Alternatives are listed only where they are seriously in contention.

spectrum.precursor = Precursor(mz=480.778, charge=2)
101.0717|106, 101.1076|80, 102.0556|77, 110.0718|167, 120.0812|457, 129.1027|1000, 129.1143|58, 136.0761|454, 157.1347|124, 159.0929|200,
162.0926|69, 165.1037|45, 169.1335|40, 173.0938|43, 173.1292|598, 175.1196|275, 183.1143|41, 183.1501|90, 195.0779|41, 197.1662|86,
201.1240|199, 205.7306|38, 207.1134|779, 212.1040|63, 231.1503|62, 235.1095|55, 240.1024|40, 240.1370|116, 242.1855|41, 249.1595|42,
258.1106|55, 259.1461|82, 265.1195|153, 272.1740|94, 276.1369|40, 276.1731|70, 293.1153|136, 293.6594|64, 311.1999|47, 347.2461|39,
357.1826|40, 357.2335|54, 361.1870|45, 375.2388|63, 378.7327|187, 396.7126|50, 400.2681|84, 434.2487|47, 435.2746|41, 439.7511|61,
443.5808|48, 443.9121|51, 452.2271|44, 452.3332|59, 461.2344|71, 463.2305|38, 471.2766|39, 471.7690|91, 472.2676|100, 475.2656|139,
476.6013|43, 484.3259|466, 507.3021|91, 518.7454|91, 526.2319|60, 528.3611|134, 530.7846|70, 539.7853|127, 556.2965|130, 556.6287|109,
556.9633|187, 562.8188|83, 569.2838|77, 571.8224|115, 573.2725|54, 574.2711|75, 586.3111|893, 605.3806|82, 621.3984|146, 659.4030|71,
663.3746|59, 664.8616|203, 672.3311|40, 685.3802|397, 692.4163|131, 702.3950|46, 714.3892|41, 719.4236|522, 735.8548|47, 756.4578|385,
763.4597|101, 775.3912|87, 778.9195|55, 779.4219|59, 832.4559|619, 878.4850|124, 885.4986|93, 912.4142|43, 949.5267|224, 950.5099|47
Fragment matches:
mz,ion
586.3111,y(4)
832.4559,y(6)
120.0812,immonium F
685.3802,y(5)
175.1196,y(1)
159.0929,immonium W
101.0717,immonium Q
472.2676,precursor-NH3++
471.7690,precursor-H2O++
259.1461,b(2)-NH3
101.1076,a(1)
569.2838,y(4)-NH3
276.1731,b(2)
293.6594,y(4)++
375.2388,b(3)
129.1143,immonium R
357.2335,b(3)-H2O
347.2461,a(3)
Best match: KFVPQWR, highly likely
Elemental formula: C47H69N13O9
Theoretical neutral mass: 959.5341 Da
Intensity explained: 27%
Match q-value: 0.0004
Protein match: Solute-binding protein family 3/N-terminal domain-containing protein (DVU_1388, Q72C96)
Precursor neutral mass: 959.541 Da
Residues the ladder does not order: P4-W6
Looks chimeric with: SFQEVWEKEPMKKPR (4+, m/z 480.50): b(2) 235.1095, y(2) 272.1740, y(3) 400.2681, y(4) 528.3611, y(5) 659.4030, y(6) 756.4578, y(7) 885.4986

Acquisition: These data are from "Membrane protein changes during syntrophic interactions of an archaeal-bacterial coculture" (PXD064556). Organisms in this study: Nitratidesulfovibrio vulgaris str. Hildenborough and Methanococcus maripaludis S2. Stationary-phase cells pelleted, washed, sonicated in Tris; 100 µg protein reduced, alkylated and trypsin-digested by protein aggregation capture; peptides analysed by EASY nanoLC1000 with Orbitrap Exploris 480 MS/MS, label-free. Sample details: material: whole cells; medium: CCMA medium, anaerobic, 37 °C; time: stationary phase. enzyme=trypsin. Recorded with HCD fragmentation (instrument: Orbitrap Exploris 480).